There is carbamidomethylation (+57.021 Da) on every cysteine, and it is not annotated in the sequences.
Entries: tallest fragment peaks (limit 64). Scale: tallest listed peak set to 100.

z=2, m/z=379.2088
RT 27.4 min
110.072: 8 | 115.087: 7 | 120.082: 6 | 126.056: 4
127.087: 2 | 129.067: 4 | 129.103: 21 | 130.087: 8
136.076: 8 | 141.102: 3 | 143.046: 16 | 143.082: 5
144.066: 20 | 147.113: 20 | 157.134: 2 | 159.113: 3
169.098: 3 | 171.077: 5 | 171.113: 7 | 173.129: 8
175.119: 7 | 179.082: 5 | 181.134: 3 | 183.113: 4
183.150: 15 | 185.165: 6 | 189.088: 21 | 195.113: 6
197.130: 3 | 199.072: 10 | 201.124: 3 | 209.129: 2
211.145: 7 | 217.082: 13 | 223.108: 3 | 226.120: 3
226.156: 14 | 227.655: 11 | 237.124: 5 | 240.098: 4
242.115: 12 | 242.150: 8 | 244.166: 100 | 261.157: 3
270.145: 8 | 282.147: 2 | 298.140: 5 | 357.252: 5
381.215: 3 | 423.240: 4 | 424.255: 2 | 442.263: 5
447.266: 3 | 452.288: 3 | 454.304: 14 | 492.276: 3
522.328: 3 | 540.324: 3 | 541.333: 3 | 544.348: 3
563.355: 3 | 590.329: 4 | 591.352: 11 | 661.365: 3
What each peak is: y1-H2O (129.103), y1-NH3 (130.087), y1 (147.113), a2 (189.088), b2-H2O (199.072), b2 (217.082), y2-H2O (226.156), y4(2+) (227.655), y2 (244.166), y3 (357.252), y4 (454.304), y5 (541.333)
Top hit: ESSPLPK, probability 98%
Chemical formula: C33H56N8O12 | Theoretical neutral mass: 756.4018 Da | Mass error: +1.7 ppm | Intensity explained: 46% | Bond coverage: 5 of 6 | Source protein: Zinc finger protein 532 (ZNF532, Q9HCE3) | Residues: 296-302

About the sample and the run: The sample derives from Homo sapiens. The enzyme used for digestion was trypsin. Instrument: Q Exactive, HCD.